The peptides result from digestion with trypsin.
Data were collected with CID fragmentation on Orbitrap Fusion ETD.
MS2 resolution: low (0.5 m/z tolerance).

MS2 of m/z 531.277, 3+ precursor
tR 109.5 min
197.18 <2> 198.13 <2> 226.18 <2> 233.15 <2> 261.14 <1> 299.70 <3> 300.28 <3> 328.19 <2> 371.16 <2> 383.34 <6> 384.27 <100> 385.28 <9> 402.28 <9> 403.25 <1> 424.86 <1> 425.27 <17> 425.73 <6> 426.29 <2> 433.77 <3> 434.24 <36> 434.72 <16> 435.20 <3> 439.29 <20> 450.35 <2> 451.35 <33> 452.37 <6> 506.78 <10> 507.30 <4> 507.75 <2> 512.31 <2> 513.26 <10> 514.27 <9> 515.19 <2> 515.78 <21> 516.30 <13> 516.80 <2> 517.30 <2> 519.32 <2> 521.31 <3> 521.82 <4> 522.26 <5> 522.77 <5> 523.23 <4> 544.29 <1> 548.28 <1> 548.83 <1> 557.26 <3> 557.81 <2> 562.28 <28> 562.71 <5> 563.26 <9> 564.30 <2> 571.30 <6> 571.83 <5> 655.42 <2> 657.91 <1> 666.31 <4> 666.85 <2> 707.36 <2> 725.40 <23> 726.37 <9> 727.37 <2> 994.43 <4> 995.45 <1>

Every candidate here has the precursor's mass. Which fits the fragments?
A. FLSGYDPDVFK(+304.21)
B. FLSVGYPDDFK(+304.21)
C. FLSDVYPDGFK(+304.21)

The answer is C. Matched b and y ion counts: 7 for A, 8 for B and 13 for C.

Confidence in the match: near certain
Peak assignments: y5++ (434.24), y1 (451.35), b5 (562.28), b6 (725.40), y6++ (515.78), y5-H2O++ (425.27), y6-H2O++ (506.78), b6 isotope (726.37), b10++ (571.30), y1 isotope (452.37), y9++ (666.31), b9 (994.43), y2++ (299.70), y1++ (226.18), b9 isotope (995.45)